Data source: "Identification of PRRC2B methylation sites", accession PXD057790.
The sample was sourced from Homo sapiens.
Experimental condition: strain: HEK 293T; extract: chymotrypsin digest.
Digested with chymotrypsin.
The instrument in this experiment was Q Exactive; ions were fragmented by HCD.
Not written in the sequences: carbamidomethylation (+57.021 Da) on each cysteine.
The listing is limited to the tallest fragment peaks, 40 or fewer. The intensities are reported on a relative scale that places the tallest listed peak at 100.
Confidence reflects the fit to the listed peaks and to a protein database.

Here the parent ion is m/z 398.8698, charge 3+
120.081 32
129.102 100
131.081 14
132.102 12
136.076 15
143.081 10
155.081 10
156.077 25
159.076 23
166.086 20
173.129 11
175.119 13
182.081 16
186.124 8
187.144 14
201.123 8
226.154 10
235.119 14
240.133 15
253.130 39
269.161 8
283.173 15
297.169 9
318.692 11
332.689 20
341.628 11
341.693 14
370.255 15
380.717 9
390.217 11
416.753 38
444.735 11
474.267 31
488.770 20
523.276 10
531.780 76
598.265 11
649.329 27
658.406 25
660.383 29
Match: ASMQKPEGLPH
Posterior probability: 90%
Error: +1.1 ppm
Backbone bonds with an ion: 4 of 10
Measured neutral mass: 1193.588 Da
Stretches of unproven order: A1-S2, M3-K5, P6-L9
Annotated peaks: y2+ at 253.13, y6+ at 649.33, y1+ at 156.08, b2+ at 159.08, y2-H2O+ at 235.12, a2+ at 131.08, y8-NH3++ at 444.74